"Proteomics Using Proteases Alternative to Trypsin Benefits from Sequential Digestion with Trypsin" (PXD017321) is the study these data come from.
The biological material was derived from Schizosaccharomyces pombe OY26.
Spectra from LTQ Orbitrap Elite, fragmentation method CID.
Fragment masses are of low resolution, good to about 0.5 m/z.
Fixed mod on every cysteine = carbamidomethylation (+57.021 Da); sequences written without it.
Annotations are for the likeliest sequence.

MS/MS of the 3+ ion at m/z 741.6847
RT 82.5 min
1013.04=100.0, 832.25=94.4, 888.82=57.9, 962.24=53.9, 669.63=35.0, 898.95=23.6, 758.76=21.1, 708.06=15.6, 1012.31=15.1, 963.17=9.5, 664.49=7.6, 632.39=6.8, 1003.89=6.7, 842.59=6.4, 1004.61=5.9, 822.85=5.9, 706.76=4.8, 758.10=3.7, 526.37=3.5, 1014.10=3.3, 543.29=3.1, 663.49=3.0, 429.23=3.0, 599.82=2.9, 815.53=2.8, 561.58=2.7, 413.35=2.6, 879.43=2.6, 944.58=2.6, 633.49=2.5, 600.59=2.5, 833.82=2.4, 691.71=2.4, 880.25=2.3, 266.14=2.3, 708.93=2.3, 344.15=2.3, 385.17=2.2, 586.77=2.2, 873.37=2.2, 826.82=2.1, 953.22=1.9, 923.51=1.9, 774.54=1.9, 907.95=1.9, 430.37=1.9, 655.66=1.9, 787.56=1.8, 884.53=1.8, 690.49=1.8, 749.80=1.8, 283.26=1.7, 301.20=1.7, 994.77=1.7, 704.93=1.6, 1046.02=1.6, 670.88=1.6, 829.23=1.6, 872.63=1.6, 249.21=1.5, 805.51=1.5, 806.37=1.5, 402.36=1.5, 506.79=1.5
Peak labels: 632.39 y5 | 385.17 y6^2+ | 1012.31 y9 | 599.82 y11^2+ | 664.49 y12^2+ | 758.76 y14^2+ | 832.25 y15^2+ | 888.82 y16^2+ | 962.24 y17^2+ | 708.06 y13^2+ or b6 | 633.49 y5 13C
Likeliest peptide: AQTFLFTSESVGEGHPDKIC
Confidence: secure, 99%
PTMs: only the fixed ones
Molecular formula: C97H147N25O33S
Theoretical neutral mass: 2222.0314 Da
Matched intensity: 49%
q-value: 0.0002
From protein: S-adenosylmethionine synthase (sam1, O60198)
Protein's organism: Schizosaccharomyces pombe
Observed mass: 2222.032 Da